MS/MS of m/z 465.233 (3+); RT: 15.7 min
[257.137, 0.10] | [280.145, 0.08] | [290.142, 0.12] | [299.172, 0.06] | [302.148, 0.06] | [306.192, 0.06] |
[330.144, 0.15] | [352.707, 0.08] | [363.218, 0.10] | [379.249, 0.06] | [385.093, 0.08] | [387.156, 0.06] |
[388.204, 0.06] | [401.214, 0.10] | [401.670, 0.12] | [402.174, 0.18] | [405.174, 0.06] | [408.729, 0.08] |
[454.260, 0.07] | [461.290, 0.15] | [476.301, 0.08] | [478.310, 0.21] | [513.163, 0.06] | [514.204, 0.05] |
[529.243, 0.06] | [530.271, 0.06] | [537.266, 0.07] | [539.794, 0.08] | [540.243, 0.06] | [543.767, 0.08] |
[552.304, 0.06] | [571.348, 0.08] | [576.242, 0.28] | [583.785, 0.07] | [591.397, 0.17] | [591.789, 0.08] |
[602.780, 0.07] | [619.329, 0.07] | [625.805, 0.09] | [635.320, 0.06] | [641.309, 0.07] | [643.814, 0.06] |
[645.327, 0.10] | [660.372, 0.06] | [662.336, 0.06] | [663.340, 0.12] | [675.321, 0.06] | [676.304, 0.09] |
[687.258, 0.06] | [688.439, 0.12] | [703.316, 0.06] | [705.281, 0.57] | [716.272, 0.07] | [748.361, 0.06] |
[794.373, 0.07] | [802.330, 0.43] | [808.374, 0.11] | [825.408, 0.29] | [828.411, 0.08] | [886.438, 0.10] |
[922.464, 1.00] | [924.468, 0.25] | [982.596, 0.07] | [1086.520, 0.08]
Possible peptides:
* AAS(-18.01)PYPYERETK [35%]
Fragment ions: {"y5": 662.336, "y6 +Y": 825.408, "y7 +P": 922.464, "y9 2+ +PY": 591.789, "y5-NH3": 645.327, "y6-NH3": 808.374, "int(S(-18.01)PY)": 330.144}

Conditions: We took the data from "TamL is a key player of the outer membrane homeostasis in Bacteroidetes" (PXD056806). Source organism: Flavobacterium johnsoniae. Sample details: medium: CYE medium. The proteins were cleaved with trypsin. The mass spectrometer used for acquisition was timsTOF Pro.